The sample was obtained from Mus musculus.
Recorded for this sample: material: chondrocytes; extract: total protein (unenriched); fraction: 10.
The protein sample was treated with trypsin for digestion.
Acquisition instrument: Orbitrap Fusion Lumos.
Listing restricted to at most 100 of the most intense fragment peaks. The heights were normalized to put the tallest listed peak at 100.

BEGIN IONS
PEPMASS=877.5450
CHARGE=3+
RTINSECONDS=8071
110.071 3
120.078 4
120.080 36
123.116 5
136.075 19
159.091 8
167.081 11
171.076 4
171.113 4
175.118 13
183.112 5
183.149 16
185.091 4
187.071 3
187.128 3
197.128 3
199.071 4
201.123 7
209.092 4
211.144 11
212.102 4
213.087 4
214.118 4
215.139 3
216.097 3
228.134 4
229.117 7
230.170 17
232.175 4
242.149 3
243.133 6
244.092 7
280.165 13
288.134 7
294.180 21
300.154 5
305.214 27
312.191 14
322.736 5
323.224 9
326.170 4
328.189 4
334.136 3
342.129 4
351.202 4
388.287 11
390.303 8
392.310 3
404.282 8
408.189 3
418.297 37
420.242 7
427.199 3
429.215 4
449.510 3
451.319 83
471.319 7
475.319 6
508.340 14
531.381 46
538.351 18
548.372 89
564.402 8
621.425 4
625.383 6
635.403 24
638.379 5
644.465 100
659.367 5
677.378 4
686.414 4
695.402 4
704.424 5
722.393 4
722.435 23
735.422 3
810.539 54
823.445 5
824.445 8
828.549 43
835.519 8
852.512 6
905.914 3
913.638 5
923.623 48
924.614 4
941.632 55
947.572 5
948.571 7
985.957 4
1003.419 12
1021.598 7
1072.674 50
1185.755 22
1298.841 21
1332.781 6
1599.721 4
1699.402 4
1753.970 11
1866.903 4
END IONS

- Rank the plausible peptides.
  [+304.2071]-IILPSLMLLPLTWLSSPK[+304.2071], very strong, 99%

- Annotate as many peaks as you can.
  644.465 b3; 548.372 y2; 451.319 y1; 941.632 b6; 810.539 b5-H2O; 1072.674 b7; 923.623 b6-H2O; 531.381 b2; 828.549 b5; 418.297 b1; 305.214 intact tag; 635.403 y3; 722.435 y4; 1185.755 b8; 294.180 internal-PLT-H2O; 1298.841 b9; 183.149 internal-LP-CO; 312.191 internal-PLT; 211.144 internal-LP; 167.081 internal-PS-H2O; 835.519 y5; 390.303 a1; 159.091 imm(W); 201.123 internal-SL; 1021.598 y6; 288.134 internal-TW; 1332.781 y9; 913.638 a6; 183.112 internal-SL-H2O; 704.424 y4-H2O; 429.215 internal-PSLM; 185.091 internal-PS; 197.128 internal-LT-H2O; 215.139 internal-LT

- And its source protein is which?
  NADH-ubiquinone oxidoreductase chain 4 (Mtnd4, P03911), residues 4 to 21; it is shared, with other genes numbering 2.